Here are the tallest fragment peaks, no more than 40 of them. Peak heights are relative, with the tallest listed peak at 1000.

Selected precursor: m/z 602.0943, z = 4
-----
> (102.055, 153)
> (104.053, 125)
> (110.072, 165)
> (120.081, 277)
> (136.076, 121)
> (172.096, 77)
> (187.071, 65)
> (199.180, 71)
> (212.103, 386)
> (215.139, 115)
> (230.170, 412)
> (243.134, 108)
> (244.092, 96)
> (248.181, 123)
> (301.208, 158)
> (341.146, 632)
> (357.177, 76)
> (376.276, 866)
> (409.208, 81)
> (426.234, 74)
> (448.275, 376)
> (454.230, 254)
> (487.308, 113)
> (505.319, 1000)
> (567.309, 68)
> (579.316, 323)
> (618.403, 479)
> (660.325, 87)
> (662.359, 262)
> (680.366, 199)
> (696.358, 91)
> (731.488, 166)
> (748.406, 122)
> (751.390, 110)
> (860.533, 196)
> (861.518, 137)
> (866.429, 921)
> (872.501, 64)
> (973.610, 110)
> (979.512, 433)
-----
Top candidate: (tmt)-AFMTADLPNELIELLEK(tmt)
Chance of being right: 0.90
Formula: C104[13C]8H183N21[15N]2O32S
Neutral mass: 2404.348 Da
Residues the ladder does not order: A5-D6, P8-L11
Peak identities:
-----
> (102.055, 153) imm E
> (104.053, 125) imm M
> (110.072, 165) ?
> (120.081, 277) imm F
> (136.076, 121) ?
> (172.096, 77) ?
> (187.071, 65) AD internal
> (199.180, 71) ?
> (212.103, 386) PN internal
> (215.139, 115) EL-CO internal
> (230.170, 412) whole tag
> (243.134, 108) EL internal
> (244.092, 96) NE internal
> (248.181, 123) ?
> (301.208, 158) b(1)
> (341.146, 632) PNE internal
> (357.177, 76) NEL internal
> (376.276, 866) y(1)
> (409.208, 81) ?
> (426.234, 74) ?
> (448.275, 376) b(2)
> (454.230, 254) LPNE internal
> (487.308, 113) y(6)++
> (505.319, 1000) y(2)
> (567.309, 68) ?
> (579.316, 323) b(3)
> (618.403, 479) y(3)
> (660.325, 87) ?
> (662.359, 262) b(4)-H2O
> (680.366, 199) b(4)
> (696.358, 91) PNELIE internal
> (731.488, 166) y(4)
> (748.406, 122) ?
> (751.390, 110) ?
> (860.533, 196) y(5)
> (861.518, 137) ?
> (866.429, 921) b(6)
> (872.501, 64) ?
> (973.610, 110) y(6)
> (979.512, 433) b(7)
-----

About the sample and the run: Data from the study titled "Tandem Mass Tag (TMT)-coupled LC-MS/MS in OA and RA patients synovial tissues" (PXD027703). The sample was sourced from Homo sapiens. Experimental condition: run type: fraction series; material: synovial tissue; mixed groups: rheumatoid arthritis pools and osteoarthritis pools; extract: high pH reversed-phase peptide fraction. Digestion of the proteins employed trypsin. The mass spectrometer used was Q Exactive, with HCD as the fragmentation method.